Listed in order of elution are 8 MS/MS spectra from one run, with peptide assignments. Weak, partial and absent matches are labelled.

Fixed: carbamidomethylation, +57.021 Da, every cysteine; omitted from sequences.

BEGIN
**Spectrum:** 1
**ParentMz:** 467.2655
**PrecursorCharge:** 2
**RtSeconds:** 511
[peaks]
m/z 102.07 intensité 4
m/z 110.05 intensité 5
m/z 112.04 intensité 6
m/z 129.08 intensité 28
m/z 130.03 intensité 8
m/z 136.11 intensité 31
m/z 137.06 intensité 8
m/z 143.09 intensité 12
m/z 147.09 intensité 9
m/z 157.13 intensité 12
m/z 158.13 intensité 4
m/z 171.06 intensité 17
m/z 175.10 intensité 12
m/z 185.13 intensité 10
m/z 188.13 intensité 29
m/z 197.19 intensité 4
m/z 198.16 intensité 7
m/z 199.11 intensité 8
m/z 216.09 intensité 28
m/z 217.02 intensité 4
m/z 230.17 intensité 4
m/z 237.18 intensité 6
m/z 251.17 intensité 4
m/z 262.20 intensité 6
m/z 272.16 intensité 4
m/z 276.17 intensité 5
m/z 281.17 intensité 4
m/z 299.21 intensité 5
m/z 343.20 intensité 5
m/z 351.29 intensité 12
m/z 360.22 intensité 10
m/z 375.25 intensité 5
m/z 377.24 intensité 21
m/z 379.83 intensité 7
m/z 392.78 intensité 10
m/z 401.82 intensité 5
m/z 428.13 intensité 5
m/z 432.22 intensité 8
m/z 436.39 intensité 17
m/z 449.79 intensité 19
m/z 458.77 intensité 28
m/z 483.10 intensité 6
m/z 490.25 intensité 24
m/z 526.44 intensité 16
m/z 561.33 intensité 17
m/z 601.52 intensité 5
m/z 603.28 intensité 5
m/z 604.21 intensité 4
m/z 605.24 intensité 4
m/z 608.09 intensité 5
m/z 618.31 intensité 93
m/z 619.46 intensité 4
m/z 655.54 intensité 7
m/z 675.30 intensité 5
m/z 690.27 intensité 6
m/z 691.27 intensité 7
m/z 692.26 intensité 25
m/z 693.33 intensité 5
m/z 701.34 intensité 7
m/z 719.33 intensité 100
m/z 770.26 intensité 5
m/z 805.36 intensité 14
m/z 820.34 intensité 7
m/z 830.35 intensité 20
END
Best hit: unknown

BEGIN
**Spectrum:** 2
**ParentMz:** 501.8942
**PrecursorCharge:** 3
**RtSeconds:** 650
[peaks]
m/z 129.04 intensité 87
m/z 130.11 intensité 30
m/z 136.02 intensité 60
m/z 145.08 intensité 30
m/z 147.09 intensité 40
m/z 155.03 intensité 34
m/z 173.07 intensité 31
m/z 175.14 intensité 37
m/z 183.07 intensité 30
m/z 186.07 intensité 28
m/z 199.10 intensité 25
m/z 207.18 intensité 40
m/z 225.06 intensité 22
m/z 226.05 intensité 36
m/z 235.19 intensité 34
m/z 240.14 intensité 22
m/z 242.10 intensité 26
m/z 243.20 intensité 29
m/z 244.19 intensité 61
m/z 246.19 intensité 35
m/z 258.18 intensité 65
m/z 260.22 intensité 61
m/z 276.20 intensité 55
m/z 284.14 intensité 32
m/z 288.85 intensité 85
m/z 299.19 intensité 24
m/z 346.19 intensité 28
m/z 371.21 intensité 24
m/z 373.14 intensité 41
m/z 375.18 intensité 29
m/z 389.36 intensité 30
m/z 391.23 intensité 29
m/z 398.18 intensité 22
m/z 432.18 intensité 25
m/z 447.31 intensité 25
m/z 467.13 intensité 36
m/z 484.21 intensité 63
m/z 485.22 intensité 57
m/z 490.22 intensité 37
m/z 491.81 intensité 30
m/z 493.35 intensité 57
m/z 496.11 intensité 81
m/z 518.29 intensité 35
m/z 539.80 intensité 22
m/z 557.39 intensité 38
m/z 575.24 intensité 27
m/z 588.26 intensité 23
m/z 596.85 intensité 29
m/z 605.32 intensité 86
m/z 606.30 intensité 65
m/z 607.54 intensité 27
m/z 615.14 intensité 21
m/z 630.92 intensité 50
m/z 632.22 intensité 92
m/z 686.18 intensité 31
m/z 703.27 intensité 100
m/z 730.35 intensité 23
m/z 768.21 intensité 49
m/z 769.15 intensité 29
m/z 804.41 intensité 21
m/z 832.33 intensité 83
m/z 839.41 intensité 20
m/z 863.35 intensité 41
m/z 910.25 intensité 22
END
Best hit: ENFLHGDDGKDEK
Chance of being right: 0.99
Matched peaks:
m/z 147.09: y1+
m/z 244.19: b2+
m/z 276.20: y2+
m/z 288.85: y8+++ or y5++
m/z 346.19: y6++
m/z 391.23: y3+ or b3+
m/z 398.18: b7-H2O++
m/z 432.18: y8++
m/z 493.35: b9++
m/z 496.11: parent-H2O+++
m/z 557.39: y10++ or b10++
m/z 615.14: b11++
m/z 630.92: y11++
m/z 863.35: y8+

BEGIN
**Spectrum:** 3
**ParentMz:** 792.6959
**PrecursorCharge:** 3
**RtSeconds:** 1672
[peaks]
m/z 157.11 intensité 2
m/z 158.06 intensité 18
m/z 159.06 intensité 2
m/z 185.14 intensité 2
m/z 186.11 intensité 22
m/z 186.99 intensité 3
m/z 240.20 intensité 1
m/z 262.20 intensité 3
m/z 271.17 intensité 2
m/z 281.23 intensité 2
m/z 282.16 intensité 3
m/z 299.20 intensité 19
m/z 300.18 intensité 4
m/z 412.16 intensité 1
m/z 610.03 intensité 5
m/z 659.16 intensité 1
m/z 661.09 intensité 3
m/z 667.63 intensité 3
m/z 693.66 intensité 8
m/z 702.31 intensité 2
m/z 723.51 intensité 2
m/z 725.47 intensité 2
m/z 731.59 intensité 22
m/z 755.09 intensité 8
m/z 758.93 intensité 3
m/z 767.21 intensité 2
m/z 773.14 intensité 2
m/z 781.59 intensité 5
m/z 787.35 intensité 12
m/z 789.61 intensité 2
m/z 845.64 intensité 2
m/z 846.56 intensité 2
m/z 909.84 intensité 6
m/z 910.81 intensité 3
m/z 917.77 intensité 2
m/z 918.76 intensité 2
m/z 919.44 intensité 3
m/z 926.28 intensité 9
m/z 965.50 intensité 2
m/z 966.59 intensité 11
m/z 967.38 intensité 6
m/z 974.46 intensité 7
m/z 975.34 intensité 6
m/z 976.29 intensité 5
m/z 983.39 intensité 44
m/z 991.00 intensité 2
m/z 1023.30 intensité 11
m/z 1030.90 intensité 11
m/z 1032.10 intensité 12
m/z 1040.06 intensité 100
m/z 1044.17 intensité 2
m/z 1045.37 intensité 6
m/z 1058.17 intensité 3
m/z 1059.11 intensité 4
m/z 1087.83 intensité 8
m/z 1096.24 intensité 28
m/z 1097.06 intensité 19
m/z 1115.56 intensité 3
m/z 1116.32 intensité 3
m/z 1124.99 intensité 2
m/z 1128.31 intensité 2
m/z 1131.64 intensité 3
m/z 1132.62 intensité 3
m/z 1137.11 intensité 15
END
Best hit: NAIINCLDEDRQREEEEDK
Chance of being right: 0.99
Matched peaks:
m/z 158.06: a2+
m/z 186.11: b2+
m/z 262.20: y2+
m/z 282.16: b3-NH3+
m/z 299.20: b3+
m/z 610.03: y9++
m/z 667.63: y10++
m/z 789.61: y12++
m/z 926.28: y14++
m/z 983.39: y15++
m/z 1030.90: y16-NH3++ or y16-H2O++
m/z 1045.37: y8-NH3+
m/z 1058.17: b17++
m/z 1096.24: y17++
m/z 1115.56: b18++
m/z 1131.64: y18++

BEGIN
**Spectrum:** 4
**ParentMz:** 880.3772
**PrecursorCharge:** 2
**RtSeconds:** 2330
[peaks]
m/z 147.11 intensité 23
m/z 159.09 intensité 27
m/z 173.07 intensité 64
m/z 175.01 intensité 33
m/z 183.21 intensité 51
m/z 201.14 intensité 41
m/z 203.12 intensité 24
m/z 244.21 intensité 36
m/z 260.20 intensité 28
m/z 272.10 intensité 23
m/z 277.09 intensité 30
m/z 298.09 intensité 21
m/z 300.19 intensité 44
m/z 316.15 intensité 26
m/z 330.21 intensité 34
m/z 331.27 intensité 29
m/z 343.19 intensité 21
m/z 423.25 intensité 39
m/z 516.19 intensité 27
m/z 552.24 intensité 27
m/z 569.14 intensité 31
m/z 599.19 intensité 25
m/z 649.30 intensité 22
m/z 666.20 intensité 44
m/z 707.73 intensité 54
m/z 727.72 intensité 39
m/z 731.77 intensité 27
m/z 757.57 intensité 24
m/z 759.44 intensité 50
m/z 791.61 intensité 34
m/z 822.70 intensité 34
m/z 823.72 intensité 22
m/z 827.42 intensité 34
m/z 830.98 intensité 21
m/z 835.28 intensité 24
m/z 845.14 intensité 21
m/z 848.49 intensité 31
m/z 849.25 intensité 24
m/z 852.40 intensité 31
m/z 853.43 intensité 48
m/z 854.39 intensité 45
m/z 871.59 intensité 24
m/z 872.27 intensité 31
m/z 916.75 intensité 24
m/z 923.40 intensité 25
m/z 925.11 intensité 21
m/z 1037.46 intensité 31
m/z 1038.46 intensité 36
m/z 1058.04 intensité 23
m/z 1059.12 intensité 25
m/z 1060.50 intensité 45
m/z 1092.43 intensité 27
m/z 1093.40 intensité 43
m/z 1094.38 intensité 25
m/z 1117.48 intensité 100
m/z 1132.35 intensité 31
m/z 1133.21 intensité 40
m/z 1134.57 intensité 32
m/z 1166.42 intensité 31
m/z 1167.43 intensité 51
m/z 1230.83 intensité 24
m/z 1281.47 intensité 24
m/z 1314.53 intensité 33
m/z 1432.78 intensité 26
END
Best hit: ESTEM(+15.99)ENAWNEYLK
Chance of being right: 0.99
Matched peaks:
m/z 147.11: y1+
m/z 159.09: imm(W)
m/z 260.20: y2+
m/z 300.19: b3-H2O+
m/z 423.25: y3+
m/z 552.24: y4+
m/z 649.30: y5-NH3+
m/z 666.20: y5+
m/z 835.28: y6-NH3+
m/z 852.40: y6+
m/z 871.59: parent-H2O++
m/z 923.40: y7+
m/z 1037.46: y8+
m/z 1166.42: y9+

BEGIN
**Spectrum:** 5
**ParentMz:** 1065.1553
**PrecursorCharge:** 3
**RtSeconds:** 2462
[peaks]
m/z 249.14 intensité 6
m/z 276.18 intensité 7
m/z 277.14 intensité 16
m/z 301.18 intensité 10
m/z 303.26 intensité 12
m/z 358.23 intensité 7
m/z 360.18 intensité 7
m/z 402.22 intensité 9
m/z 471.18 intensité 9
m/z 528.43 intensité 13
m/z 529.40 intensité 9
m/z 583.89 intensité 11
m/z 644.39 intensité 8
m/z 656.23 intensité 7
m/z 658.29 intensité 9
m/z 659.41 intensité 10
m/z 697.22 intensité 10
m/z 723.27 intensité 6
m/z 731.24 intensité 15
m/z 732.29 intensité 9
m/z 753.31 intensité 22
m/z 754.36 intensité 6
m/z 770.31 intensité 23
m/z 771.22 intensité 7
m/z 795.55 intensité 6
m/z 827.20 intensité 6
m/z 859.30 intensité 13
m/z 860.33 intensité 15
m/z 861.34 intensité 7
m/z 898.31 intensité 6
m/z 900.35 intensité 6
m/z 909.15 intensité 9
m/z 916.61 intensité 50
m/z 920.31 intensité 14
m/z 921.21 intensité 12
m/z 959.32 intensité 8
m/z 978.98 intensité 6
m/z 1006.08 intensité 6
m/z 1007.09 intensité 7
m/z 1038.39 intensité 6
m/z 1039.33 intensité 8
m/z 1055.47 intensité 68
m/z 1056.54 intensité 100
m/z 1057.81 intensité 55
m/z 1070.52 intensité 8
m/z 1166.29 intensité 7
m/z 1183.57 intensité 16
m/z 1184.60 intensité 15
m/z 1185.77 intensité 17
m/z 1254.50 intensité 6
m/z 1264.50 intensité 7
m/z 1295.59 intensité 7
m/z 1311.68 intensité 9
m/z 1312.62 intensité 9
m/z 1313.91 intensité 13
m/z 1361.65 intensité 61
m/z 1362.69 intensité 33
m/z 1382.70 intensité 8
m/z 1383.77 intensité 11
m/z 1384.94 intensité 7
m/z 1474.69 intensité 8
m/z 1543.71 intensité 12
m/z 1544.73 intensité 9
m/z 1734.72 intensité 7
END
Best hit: FEFQPHM(+15.99)GDM(+15.99)ASQLCAQQPVQSELVQR
Chance of being right: 0.90
Matched peaks:
m/z 249.14: a2+
m/z 277.14: b2+
m/z 303.26: y2+
m/z 402.22: y3+
m/z 528.43: y9++
m/z 644.39: y5+
m/z 656.23: y11++
m/z 731.24: y6+
m/z 859.30: y7+
m/z 1006.08: b17++
m/z 1038.39: y9-NH3+
m/z 1055.47: y9+
m/z 1183.57: y10+
m/z 1311.68: y11+
m/z 1312.62: y23-H2O++
m/z 1382.70: y12+

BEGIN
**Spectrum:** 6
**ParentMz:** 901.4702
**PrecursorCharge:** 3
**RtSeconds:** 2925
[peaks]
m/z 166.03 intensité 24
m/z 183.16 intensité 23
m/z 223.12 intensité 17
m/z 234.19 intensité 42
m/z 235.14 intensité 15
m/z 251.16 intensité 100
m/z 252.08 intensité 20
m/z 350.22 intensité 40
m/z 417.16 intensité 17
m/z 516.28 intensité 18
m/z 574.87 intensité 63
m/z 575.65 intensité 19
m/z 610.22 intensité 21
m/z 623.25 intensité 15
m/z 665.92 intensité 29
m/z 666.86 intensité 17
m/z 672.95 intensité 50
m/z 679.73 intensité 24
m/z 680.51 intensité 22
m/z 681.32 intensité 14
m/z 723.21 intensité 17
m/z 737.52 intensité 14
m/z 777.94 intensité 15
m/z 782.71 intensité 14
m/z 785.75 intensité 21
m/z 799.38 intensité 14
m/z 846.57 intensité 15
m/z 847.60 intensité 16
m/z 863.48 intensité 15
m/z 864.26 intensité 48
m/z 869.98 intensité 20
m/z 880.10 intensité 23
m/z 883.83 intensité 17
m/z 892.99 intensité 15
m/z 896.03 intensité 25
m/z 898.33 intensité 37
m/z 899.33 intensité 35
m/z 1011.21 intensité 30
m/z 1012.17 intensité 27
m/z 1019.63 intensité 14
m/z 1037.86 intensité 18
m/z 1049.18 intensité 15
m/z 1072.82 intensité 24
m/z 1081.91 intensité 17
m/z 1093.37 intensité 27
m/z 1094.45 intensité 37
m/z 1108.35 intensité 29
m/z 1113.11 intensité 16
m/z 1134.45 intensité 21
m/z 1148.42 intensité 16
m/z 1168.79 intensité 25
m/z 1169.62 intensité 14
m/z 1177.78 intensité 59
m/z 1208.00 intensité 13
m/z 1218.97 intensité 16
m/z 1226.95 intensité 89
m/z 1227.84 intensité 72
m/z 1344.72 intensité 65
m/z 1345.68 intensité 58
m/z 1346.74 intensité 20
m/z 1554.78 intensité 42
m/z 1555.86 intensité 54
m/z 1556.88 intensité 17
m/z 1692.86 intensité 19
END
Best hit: LHVQEQYIHPLPLDTECIVNGVK
Chance of being right: 0.99
Matched peaks:
m/z 223.12: a2+
m/z 251.16: b2+
m/z 350.22: b3+
m/z 417.16: y4+
m/z 516.28: y5+
m/z 574.87: b9++
m/z 623.25: b10++
m/z 672.95: y12++
m/z 679.73: b11++
m/z 777.94: y14++
m/z 846.57: y15++
m/z 864.26: y22+++
m/z 892.99: b15++
m/z 898.33: b7+
m/z 1019.63: y9+
m/z 1037.86: b17++
m/z 1094.45: b18++
m/z 1113.11: y19++
m/z 1134.45: y10+
m/z 1226.95: y21++
m/z 1344.72: y12+
m/z 1345.68: y12+ isotope
m/z 1554.78: y14+

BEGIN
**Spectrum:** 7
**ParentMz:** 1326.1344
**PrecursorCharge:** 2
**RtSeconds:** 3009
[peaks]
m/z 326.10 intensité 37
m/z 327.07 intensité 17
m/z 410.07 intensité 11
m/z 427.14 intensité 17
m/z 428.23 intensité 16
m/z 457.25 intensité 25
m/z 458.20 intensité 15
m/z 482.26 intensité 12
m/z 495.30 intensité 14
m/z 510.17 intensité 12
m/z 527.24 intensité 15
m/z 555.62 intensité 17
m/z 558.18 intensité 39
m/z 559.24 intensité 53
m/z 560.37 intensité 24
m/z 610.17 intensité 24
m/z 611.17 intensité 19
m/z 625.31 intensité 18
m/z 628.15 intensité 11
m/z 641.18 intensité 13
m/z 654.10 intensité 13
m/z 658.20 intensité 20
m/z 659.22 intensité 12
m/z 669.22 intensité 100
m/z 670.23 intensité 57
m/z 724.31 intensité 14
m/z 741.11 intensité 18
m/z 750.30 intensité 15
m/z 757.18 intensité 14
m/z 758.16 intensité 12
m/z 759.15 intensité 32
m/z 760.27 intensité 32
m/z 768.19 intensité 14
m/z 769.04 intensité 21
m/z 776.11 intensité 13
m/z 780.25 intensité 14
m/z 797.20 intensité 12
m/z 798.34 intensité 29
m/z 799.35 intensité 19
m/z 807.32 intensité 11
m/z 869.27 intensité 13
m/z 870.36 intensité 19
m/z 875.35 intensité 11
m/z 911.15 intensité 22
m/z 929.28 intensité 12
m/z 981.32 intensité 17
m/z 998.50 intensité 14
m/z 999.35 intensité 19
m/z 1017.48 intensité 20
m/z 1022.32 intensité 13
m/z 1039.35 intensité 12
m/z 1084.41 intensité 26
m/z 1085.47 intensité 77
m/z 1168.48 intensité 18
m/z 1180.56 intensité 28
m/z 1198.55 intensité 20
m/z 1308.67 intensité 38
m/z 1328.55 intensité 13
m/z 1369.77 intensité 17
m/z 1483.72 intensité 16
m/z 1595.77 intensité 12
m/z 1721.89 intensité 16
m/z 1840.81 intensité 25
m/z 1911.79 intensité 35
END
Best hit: IEGGNGNVATQQNSLEQLEPDYFK
Chance of being right: 0.90
Matched peaks:
m/z 457.25: y3+
m/z 510.17: b6-H2O+
m/z 625.31: b7-NH3+
m/z 669.22: y5+
m/z 670.23: y5+ isotope
m/z 724.31: b8-NH3+
m/z 741.11: b8+
m/z 780.25: y6-H2O+
m/z 798.34: y6+
m/z 799.35: y6+ isotope
m/z 911.15: y7+
m/z 1039.35: y8+
m/z 1168.48: y9+
m/z 1483.72: b15+
m/z 1595.77: b16-NH3+

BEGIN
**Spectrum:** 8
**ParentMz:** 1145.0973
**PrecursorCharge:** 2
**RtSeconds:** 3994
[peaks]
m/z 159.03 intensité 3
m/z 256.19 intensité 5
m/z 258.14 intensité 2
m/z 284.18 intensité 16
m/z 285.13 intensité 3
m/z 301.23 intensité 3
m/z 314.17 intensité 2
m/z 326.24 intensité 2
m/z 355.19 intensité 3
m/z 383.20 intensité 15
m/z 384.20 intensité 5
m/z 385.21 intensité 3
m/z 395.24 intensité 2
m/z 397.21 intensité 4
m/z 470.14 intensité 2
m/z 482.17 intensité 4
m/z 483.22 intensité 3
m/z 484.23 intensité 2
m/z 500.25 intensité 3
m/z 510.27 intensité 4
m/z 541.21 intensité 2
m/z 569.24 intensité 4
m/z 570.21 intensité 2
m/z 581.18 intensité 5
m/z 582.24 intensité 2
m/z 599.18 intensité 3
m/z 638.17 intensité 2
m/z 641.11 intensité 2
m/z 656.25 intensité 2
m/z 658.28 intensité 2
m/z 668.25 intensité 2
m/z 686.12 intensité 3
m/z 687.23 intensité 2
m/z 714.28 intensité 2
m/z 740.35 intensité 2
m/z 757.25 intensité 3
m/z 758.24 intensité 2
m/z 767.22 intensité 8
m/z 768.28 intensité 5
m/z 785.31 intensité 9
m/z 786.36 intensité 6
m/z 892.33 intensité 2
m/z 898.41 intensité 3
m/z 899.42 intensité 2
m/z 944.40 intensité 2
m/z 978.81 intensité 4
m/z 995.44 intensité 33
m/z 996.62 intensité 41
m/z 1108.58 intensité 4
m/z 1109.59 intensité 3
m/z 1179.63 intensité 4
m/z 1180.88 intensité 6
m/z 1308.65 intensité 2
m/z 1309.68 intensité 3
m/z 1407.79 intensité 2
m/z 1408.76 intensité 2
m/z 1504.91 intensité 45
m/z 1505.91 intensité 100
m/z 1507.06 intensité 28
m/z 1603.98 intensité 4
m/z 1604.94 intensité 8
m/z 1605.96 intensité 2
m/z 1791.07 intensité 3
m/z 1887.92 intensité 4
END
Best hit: WSEPWVPVEALPPSPLELSR
Chance of being right: 0.99
Matched peaks:
m/z 256.19: b2-H2O+
m/z 482.17: b4-H2O+
m/z 500.25: b4+
m/z 658.28: a5+
m/z 668.25: b5-H2O+
m/z 686.12: b5+
m/z 687.23: b5+ isotope
m/z 714.28: y6+
m/z 757.25: a6+
m/z 767.22: b6-H2O+
m/z 785.31: b6+
m/z 898.41: y8+
m/z 995.44: y9+
m/z 1108.58: y10+
m/z 1179.63: y11+
m/z 1308.65: y12+
m/z 1407.79: y13+
m/z 1504.91: y14+
m/z 1603.98: y15+

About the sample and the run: The study's record names Homo sapiens and Human coronavirus OC43. The study maps the subcellular location of human proteins by immuno-capture of organelles and subcellular structures from HEK293 cells carrying CRISPR-introduced endogenous tags, followed by mass spectrometry. It also profiles how protein localization changes after infection with coronavirus OC43. A centrifugation-based nuclear/organelle/cytosol fractionation complements the immunoprecipitations. Sample conditions: strain: HEK293; material: cells. Digestion was done with trypsin. Spectra were recorded on Orbitrap Fusion Lumos using HCD fragmentation. Fragment tolerance: 0.5 m/z.